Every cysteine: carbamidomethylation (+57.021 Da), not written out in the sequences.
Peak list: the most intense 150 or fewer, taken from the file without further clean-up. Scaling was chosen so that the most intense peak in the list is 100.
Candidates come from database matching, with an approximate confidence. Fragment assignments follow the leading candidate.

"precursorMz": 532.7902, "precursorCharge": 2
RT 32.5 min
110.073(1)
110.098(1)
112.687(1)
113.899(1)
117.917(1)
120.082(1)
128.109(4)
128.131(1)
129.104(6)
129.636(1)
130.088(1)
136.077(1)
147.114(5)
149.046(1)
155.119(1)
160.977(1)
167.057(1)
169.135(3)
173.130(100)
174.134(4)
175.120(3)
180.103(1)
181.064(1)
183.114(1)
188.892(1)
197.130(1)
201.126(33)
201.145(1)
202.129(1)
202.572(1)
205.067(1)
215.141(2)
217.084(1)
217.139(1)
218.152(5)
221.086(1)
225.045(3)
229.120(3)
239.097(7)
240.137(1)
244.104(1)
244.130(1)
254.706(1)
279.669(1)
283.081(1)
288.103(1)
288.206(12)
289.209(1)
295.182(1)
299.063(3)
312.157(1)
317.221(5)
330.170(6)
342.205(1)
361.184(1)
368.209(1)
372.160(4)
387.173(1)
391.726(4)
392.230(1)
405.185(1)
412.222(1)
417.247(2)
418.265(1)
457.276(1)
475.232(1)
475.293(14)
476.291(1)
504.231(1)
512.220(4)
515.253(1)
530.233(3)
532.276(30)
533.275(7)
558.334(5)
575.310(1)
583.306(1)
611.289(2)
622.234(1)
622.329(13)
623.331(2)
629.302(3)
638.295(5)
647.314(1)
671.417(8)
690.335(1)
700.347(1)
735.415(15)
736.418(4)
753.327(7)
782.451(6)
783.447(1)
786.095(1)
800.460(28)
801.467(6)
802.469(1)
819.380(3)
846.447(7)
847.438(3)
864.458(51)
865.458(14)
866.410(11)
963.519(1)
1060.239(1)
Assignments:
147.114,y1
218.152,y2
317.221,y3
475.293,y5
622.329,y6
735.415,y7
368.209,y7++
864.458,y8
963.519,y9
201.126,b2
330.170,b3
647.314,b6
847.438,b8
129.104,y1-H2O
130.088,y1-NH3
558.334,y6-CH4SO
671.417,y7-CH4SO
800.460,y8-CH4SO
846.447,y8-H2O
183.114,b2-H2O
312.157,b3-H2O
629.302,b6-H2O
173.130,a2
205.067,internal-M(+15.99)G
229.120,internal-VE
342.205,internal-VEL
405.185,internal-M(+15.99)GTV
174.134,a2 isotope
202.129,b2 isotope
623.331,y6 isotope
736.418,y7 isotope
801.467,y8-CH4SO isotope
802.469,y8-CH4SO 2nd isotope
865.458,y8 isotope
Possible peptides:
* TVELM(+15.99)GTVAK, probability 99%
Elemental formula: C45H81N11O16S
Calculated mass: 1063.5583 Da
Intensity explained: 68%
Backbone bonds with an ion: 9 of 9
Organism: Homo sapiens
Measured neutral mass: 1063.566 Da
Residues the ladder does not order: none

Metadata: The sample originates from Homo sapiens. Precursor fragmentation: HCD.